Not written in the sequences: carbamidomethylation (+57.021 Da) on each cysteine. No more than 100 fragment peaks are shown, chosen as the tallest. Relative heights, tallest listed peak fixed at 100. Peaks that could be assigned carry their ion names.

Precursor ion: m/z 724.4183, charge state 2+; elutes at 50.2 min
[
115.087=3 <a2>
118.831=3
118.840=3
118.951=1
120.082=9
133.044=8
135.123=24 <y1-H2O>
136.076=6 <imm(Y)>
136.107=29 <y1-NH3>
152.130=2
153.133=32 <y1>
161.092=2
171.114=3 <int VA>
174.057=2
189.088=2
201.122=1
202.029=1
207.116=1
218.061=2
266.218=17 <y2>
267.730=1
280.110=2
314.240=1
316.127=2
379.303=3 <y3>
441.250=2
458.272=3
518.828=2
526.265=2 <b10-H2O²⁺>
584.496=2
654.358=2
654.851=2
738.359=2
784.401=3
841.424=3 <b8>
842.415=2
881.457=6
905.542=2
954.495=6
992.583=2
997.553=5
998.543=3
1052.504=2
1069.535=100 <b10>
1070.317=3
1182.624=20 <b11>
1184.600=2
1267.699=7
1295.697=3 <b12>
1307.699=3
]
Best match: AADYLHVALDLLK[+6.0201] [0.55]

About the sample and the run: Organism(s): Mus musculus. Proteolysis: trypsin. Peptide fragmentation: HCD.